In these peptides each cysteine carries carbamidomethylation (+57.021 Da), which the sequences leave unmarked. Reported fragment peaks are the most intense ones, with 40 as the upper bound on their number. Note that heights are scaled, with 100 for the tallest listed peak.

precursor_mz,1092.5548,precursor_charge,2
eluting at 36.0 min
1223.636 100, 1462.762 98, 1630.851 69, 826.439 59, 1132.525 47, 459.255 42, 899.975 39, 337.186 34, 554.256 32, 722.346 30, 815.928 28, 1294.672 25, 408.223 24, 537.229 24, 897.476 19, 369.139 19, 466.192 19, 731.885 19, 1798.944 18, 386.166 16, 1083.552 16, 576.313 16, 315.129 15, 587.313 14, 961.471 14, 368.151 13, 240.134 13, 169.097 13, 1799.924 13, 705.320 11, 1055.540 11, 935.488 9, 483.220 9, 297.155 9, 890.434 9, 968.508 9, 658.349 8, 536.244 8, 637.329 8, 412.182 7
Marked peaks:
mz,ion
169.097,internal AP
240.134,internal APA
297.155,internal PAAG
315.129,b3+
337.186,internal APAP
368.151,b4-H2O+
369.139,b4-NH3+
386.166,b4+
408.223,internal PAPAA
459.255,y5+
466.192,b5-NH3+
483.220,b5+
536.244,b6-H2O+
537.229,b6-NH3+
554.256,b6+
587.313,y7+
658.349,y8+
705.320,b8-NH3+
722.346,b8+
731.885,y18++
815.928,y20++
826.439,y10+
890.434,b10+
897.476,y11+
899.975,y22++
935.488,y23++
961.471,b11+
968.508,y12+
1055.540,y13+
1083.552,precursor-H2O++
1223.636,y15+
1294.672,y16+
1462.762,y18+
1630.851,y20+
1798.944,y22+
Peptide call: QGQ(+0.98)APAPAPAAPASAAPAAGAPSGAK (90%)
PTMs: deamidation on Q3
Molecular formula: C94H150N28O32
Monoisotopic mass: 2183.0971 Da
Explained intensity: 91%
Bonds covered: 14 of 25
Organism: Nasonia vitripennis
Neutral mass: 2183.095 Da

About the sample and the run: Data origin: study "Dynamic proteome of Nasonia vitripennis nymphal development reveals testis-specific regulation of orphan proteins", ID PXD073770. Organism: Nasonia vitripennis. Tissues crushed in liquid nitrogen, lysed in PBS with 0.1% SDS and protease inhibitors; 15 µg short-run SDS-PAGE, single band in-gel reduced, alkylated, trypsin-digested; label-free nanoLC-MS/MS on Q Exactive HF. Proteins were subjected to digestion with trypsin. Instrument for these spectra: Q Exactive HF.